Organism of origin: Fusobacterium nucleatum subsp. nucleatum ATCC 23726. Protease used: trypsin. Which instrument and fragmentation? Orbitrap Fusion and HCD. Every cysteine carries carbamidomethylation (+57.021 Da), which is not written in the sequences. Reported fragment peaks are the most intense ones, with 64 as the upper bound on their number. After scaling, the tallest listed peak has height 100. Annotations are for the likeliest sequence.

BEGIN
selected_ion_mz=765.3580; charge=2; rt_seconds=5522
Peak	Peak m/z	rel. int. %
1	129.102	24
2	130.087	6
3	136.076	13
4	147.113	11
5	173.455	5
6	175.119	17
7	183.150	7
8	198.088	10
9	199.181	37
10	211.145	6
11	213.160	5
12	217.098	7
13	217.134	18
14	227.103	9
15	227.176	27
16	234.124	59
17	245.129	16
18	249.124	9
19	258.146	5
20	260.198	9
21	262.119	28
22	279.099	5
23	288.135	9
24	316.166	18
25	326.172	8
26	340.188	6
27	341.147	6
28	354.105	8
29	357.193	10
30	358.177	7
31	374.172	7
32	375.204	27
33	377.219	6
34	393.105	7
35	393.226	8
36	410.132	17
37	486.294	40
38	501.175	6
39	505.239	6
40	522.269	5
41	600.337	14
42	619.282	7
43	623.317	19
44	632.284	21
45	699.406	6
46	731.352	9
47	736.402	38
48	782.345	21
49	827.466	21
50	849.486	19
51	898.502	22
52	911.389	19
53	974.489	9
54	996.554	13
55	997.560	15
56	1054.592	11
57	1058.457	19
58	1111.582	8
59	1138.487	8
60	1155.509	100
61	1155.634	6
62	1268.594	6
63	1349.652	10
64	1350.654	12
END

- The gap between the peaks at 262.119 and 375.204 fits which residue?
  Difference 113.085, in line with leucine or isoleucine (L/I) (residue mass 113.084).

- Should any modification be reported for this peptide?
  No, there is none to report.

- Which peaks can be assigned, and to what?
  [(136.076, "immonium Y"), (175.119, "y1+"), (234.124, "a2+"), (262.119, "b2+"), (357.193, "b3-H2O+"), (358.177, "b3-NH3+"), (374.172, "internal PFE"), (375.204, "b3+"), (505.239, "y4+"), (619.282, "y5+"), (782.345, "y6+"), (911.389, "y7+"), (1058.457, "y8+"), (1138.487, "y9-NH3+"), (1155.509, "y9+"), (1268.594, "y10+")]

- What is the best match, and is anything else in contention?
  NFLPFEYNSNER, probability 0.99
Probable co-eluting peptide: IIFTGVAGAVNPEIK [z=2] - y1+ 147.113, b2+ 227.176, y2+ 260.198, y4+ 486.294, y5+ 600.337, y6+ 699.406, y8+ 827.466, y9+ 898.502, y11+ 1054.592, y12+ 1155.634